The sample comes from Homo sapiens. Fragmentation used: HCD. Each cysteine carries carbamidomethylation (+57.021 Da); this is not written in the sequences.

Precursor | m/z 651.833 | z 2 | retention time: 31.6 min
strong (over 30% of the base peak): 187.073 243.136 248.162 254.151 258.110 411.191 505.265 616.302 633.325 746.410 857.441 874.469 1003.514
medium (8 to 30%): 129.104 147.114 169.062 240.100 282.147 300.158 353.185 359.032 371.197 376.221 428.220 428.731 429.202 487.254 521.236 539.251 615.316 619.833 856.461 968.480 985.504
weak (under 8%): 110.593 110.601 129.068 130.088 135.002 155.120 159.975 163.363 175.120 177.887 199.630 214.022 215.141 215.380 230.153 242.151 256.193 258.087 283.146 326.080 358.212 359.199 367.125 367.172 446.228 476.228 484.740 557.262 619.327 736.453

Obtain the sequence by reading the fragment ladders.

The uncharged mass of the precursor at m/z 651.833 (2+) is 1301.651 Da.

In the y series, reading runs from the C-terminus and begins at water plus a proton (19.018):
y1 147.114: +128.096 = K
y2 248.162: +101.048 = T
y3 376.221: +128.059 = Q
y4 505.265: +129.044 = E
y5 633.325: +128.060 = Q
y6 746.410: +113.085 = L/I
y7 874.469: +128.059 = Q
y8 1003.514: +129.045 = E
Delta (MH+ - last y): 299.14 = a mass that would fit L/I + W

b series, read from the N-terminus, beginning at a proton (1.007):
b ion 187.073: +186.066 = a mass that would fit W, or A + D, or E + G
b ion 300.158: +113.085 = L/I
b ion 429.202: +129.044 = E
b ion 557.262: +128.060 = Q

Reading, N- to C-terminus: [186.066]LEQLQEQTK (unresolved stretches are given as masses). Any L could be I.

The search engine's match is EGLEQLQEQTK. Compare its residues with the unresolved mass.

- EG: calculated 186.064, observed 186.066
The whole peptide comes to 1301.646 Da, against 1301.651 measured.

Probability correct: 0.99
Matched peaks: 129.104 -> y1-H2O | 130.088 -> y1-NH3 | 147.114 -> y1 | 169.062 -> b2-H2O | 187.073 -> b2 | 215.141 -> internal LE-CO | 230.153 -> y2-H2O | 240.100 -> internal EQ-H2O | 242.151 -> internal QL | 243.136 -> internal LE | 248.162 -> y2 | 258.110 -> internal EQ | 282.147 -> b3-H2O | 300.158 -> b3 | 353.185 -> internal LEQ-H2O | 358.212 -> y3-H2O | 359.199 -> y3-NH3 | 371.197 -> internal LEQ | 376.221 -> y3 | 411.191 -> b4-H2O | 428.220 -> internal GLEQ | 428.731 -> y7-H2O++ | 429.202 -> b4 | 487.254 -> y4-H2O | 505.265 -> y4 | 539.251 -> b5-H2O | 557.262 -> b5 | 615.316 -> y5-H2O | 616.302 -> y5-NH3 | 633.325 -> y5 | 746.410 -> y6 | 856.461 -> y7-H2O | 857.441 -> y7-NH3 | 874.469 -> y7 | 985.504 -> y8-H2O | 1003.514 -> y8